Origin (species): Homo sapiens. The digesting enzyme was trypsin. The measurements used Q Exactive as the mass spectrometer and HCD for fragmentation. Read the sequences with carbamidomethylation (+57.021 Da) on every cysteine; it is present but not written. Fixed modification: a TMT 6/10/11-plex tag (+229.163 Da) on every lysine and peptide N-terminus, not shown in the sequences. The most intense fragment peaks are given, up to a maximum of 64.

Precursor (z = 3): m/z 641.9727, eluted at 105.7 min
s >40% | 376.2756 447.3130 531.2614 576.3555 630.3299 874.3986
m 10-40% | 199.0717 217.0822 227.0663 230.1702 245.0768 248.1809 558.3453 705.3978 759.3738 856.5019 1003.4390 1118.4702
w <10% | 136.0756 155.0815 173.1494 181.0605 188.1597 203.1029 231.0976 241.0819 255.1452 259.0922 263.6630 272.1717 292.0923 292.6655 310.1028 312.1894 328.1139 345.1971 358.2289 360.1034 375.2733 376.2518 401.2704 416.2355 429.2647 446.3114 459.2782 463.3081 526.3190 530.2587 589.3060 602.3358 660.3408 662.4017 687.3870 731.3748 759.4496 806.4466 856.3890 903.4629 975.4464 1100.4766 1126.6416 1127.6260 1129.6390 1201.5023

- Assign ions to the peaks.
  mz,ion
376.2756,y1
447.3130,y2
576.3555,y3
705.3978,y4
806.4466,y5
345.1971,b1
416.2355,b2
531.2614,b3
630.3299,b4
759.3738,b5
874.3986,b6
1003.4390,b7
1118.4702,b8
558.3453,y3-H2O
687.3870,y4-H2O
903.4629,y6-H2O
856.3890,b6-H2O
1201.5023,b9-H2O
602.3358,a4
731.3748,a5
975.4464,a7
199.0717,int(DT-H2O)
203.1029,int(TE-CO)
217.0822,int(DT)
227.0663,int(ED-H2O)
231.0976,int(TE)
241.0819,int(EE-H2O)
245.0768,int(ED)
259.0922,int(EE)
360.1034,int(DED)
230.1702,cleaved tag

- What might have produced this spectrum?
    DADVEDEDTEEAK (prob. 99%)